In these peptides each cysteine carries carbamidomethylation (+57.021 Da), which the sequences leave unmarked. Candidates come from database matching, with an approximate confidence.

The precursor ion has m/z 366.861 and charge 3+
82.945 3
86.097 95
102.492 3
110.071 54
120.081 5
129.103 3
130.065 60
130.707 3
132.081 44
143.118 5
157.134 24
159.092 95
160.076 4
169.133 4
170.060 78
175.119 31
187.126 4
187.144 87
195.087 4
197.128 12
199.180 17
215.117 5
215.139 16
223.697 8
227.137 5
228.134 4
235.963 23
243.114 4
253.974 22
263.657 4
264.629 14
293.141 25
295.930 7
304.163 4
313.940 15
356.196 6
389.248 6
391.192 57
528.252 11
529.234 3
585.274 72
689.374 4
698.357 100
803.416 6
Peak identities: 86.097 is Imm-L/I; 110.071 is Imm-H; 159.092 is Imm-W; 175.119 is y1; 187.144 is internal TI-CO; 195.087 is internal GH; 197.128 is internal TI-H2O; 215.139 is internal TI; 264.629 is y4++; 293.141 is y5++; 304.163 is y2; 391.192 is y3; 528.252 is y4; 585.274 is y5; 698.357 is y6
Proposed sequence: WTILGHSER
Probability correct: 0.99
Molecular formula: C49H75N15O14; Explained intensity: 64%; Cleavages seen: 6 of 8; Protein match: Triosephosphate isomerase (BJF96_g1677, A0A2J8EY50); Position in protein: 89-97; Protein's organism: Verticillium dahliae; Precursor neutral mass: 1097.561 Da; Residues whose order the peaks leave open: W1-I3

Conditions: This sample is of Verticillium dahliae JR2 origin. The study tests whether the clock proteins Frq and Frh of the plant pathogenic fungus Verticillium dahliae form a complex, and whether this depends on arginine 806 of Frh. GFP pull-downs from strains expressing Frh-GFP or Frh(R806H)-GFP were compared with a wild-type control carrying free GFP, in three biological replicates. Sample details: strain: JR2; material: mycelium; medium: simulated xylem medium; time: 2 days; extract: GFP pull-down eluate. Digest: trypsin. The mass spectrometer used for acquisition was Q Exactive HF. Fragments with a clear isotope pattern were recalculated as singly charged ions.